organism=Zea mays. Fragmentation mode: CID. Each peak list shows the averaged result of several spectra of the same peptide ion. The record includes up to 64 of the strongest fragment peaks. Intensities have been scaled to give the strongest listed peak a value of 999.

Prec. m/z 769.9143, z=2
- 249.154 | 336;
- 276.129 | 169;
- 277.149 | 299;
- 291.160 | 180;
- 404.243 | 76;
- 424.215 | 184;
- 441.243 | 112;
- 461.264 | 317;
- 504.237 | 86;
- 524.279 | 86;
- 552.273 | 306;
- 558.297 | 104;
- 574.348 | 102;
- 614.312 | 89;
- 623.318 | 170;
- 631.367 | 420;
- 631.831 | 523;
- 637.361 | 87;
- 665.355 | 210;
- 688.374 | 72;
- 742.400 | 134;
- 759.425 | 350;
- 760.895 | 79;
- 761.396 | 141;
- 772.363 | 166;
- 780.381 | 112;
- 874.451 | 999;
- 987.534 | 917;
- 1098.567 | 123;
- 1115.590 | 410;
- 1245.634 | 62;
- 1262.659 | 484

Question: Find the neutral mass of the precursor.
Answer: That works out to 1537.814 Da: (m/z − 1.00728) × 2.

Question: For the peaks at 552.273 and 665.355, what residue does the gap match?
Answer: For a gap of 113.082, the match is leucine or isoleucine (L/I), with residue mass 113.084.

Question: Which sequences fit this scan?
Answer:
  YIFQLDQGLGIGSK (confidence 99%)

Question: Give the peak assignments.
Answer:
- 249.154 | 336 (a2);
- 276.129 | 169 (internal FQ);
- 277.149 | 299 (b2);
- 291.160 | 180 (y3);
- 404.243 | 76 (y4);
- 424.215 | 184 (b3);
- 441.243 | 112 (?);
- 461.264 | 317 (y5);
- 504.237 | 86 (internal FQLD);
- 524.279 | 86 (a4);
- 552.273 | 306 (b4);
- 558.297 | 104 (y11^2);
- 574.348 | 102 (y6);
- 614.312 | 89 (?);
- 623.318 | 170 (y12-NH3^2);
- 631.367 | 420 (y7);
- 631.831 | 523 (y12^2);
- 637.361 | 87 (a5);
- 665.355 | 210 (b5);
- 688.374 | 72 (y13^2);
- 742.400 | 134 (y8-NH3);
- 759.425 | 350 (y8);
- 760.895 | 79 (precursor-H2O^2);
- 761.396 | 141 (precursor-NH3^2);
- 772.363 | 166 (?);
- 780.381 | 112 (b6);
- 874.451 | 999 (y9);
- 987.534 | 917 (y10);
- 1098.567 | 123 (y11-NH3);
- 1115.590 | 410 (y11);
- 1245.634 | 62 (y12-NH3);
- 1262.659 | 484 (y12)

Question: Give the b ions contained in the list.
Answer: b2, b3, b4, b5 and b6.

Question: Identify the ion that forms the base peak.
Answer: m/z 874.451, ion y9, the last 9 residues (DQGLGIGSK), charge 1+.